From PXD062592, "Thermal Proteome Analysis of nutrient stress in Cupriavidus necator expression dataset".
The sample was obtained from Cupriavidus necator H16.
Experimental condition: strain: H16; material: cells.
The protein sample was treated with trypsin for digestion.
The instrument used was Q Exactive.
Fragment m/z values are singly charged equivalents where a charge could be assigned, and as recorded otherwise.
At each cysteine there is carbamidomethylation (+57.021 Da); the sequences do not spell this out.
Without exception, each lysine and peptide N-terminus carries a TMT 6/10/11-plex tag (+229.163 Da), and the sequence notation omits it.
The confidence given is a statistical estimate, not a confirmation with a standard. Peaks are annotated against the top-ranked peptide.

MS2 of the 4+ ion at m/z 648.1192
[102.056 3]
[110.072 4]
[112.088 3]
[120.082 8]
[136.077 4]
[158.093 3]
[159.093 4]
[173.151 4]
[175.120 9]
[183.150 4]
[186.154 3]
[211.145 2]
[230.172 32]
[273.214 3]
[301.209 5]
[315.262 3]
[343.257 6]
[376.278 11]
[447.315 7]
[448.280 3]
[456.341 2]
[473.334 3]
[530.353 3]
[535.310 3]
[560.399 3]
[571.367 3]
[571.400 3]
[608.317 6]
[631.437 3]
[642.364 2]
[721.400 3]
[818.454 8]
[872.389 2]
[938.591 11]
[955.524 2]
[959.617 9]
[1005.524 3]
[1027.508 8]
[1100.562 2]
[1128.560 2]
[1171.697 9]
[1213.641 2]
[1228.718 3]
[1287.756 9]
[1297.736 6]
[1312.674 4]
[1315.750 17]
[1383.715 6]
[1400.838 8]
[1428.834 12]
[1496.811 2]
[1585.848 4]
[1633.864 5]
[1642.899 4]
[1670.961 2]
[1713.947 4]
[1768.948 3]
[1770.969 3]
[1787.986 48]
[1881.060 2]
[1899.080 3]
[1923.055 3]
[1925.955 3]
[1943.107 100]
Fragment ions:
102.056	immonium E
112.088	immonium R-NH3
120.082	immonium F
158.093	y1-NH3
175.120	y1
230.172	tag ion
608.317	y5
721.400	y6
818.454	y7
959.617	b5
1171.697	b7
1228.718	b8
1287.756	a9
1297.736	b9-H2O
1315.750	b9
1400.838	a10
1428.834	b10
1670.961	b12
Match: GLMAKPDGSIIETPITANFR - near certain, 99%
Mods: only the fixed ones | Elemental formula: C110[13C]8H195N27[15N]2O33S | Precursor error: +2.9 ppm | Bond coverage: 10 of 19 | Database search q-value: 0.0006 | Source protein: DNA-directed RNA polymerase subunit beta' (rpoC, Q0K607) | Residues: 751-770 | Protein's organism: Cupriavidus necator | Residues the ladder does not order: G1-K5, P6-D7, I11-E12, T16-F19